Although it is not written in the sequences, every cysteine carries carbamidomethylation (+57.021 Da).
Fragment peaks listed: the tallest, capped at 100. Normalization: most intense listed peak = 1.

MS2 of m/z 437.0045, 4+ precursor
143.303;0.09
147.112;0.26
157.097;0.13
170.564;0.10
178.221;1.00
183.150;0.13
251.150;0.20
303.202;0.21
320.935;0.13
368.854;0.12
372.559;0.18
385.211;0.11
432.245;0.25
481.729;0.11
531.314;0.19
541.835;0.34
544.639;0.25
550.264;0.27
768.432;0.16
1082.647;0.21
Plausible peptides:
- LPSDLHPIK(gg)VVEGVK (90%)
PTMs: a diglycine remnant of ubiquitin on K9 | Molecular formula: C79H133N21O23 | Monoisotopic mass: 1743.9883 Da | Error: +0.3 ppm | Explained intensity: 55% | Residues the ladder does not order: P2-H6, P7-V10, G13-V14
What each peak is: 541.835 -> y9 2+, 550.264 -> int. PSDLH, 147.112 -> y1, 432.245 -> y4, 544.639 -> y14 3+, 303.202 -> y3, 1082.647 -> y9, 251.150 -> int. LH, 531.314 -> y5, 183.150 -> a2, 157.097 -> int. GV

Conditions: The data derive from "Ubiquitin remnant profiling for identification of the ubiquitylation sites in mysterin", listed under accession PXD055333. Material from Homo sapiens was analysed. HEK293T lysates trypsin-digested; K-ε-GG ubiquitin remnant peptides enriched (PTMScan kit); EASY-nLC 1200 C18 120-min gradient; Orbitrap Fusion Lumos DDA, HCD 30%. Conditions of this sample: strain: HEK293T; material: cells; extract: K-ε-GG ubiquitin remnant peptide enrichment. Proteins were proteolysed with trypsin. Fragmentation was carried out by HCD, with Orbitrap Fusion Lumos as the instrument.